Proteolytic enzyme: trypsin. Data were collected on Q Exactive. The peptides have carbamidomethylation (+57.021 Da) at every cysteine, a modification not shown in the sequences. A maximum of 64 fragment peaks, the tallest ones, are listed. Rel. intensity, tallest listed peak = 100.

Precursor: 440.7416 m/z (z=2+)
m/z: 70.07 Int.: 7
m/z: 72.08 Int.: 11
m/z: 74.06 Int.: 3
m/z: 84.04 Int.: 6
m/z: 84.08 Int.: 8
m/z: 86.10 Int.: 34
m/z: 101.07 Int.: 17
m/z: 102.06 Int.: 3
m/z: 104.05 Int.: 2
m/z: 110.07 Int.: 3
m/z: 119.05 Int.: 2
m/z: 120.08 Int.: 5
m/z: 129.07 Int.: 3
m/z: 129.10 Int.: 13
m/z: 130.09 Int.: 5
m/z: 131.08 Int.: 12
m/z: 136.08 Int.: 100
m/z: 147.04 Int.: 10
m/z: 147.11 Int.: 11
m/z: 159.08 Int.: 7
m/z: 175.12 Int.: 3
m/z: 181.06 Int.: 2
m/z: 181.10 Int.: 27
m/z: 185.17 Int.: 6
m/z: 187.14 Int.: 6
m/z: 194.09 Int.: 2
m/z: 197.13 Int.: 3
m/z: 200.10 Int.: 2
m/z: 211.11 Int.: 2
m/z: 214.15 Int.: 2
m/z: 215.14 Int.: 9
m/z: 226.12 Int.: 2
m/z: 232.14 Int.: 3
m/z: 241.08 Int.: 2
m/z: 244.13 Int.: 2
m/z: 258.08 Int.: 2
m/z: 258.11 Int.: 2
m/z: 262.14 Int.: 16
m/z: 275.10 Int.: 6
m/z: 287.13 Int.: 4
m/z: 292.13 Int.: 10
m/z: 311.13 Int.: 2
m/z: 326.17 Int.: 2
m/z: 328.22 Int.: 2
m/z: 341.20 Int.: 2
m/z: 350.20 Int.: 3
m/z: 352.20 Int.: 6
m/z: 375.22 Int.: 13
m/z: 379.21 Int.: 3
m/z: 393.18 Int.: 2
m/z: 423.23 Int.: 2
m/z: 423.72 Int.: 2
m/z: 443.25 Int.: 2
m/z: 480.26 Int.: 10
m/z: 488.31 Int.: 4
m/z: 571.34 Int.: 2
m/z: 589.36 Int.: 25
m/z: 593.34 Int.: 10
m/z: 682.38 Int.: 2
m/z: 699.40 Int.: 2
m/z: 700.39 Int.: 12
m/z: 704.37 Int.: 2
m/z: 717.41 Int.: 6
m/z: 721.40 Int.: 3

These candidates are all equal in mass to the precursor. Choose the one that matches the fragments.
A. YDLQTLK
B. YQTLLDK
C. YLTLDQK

B
b and y ions matched in the spectrum: 2 for A, 8 for B and 2 for C.

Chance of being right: 99%
Marked peaks: 147.11: y1 | 262.14: y2 | 375.22: y3 | 488.31: y4 | 589.36: y5 | 717.41: y6 | 292.13: b2 | 393.18: b3 | 129.10: y1-18 | 130.09: y1-17 | 244.13: y2-18 | 571.34: y5-18 | 699.40: y6-18 | 700.39: y6-17 | 350.20: y6-18(2+) | 275.10: b2-17 | 187.14: int TL-28 | 197.13: int TL-18 | 215.14: int TL | 328.22: int TLL | 443.25: int TLLD | 74.06: immonium T | 84.04: immonium Q-17 | 84.08: immonium K-17 | 86.10: immonium L/I | 101.07: immonium Q | 136.08: immonium Y